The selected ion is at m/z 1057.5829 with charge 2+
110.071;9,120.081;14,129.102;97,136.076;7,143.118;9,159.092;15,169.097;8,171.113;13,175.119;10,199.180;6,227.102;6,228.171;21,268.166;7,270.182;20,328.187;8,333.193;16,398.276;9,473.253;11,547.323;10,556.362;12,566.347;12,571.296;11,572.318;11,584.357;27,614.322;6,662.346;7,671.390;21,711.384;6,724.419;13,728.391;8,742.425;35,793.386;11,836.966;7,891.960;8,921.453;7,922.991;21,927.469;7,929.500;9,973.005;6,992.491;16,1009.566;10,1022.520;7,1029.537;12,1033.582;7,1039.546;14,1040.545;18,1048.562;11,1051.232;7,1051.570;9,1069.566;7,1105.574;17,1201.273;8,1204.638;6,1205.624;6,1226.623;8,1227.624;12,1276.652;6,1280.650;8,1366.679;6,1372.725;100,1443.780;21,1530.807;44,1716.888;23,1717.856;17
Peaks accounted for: 129.102: y1-H2O+ | 143.118: a2+ | 159.092: immonium W | 169.097: internal AP | 171.113: b2+ | 228.171: internal VK | 268.166: internal PAV | 270.182: b3+ | 333.193: y2+ | 398.276: b4+ | 473.253: internal KWSA | 547.323: y4+ | 556.362: a5+ | 566.347: b5-H2O+ | 584.357: b5+ | 662.346: y5+ | 671.390: b6+ | 724.419: b7-H2O+ | 742.425: b7+ | 793.386: y6+ | 921.453: y7+ | 922.991: y16++ | 992.491: y8+ | 1048.562: parent-H2O++ | 1105.574: y9+ | 1204.638: y10+ | 1372.725: y12+ | 1443.780: y13+ | 1530.807: y14+ | 1716.888: y15+
Top hit: GLVKWSAPAVLAQMDTLWK - secure, 99%
Modifications: none
Calculated monoisotopic mass: 2113.1394 Da
Share of listed intensity explained: 68%
Bond coverage: 14 of 18
Precursor neutral mass: 2113.151 Da

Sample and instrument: Sample origin: Akkermansia muciniphila ATCC BAA-835. Sample details: strain: MucT (ATCC BAA-835); material: cells; medium: basal medium; treatment: vehicle control; time: 21 h. Digestion of the proteins employed trypsin. The instrument was Orbitrap Exploris 480, and the fragmentation method was HCD.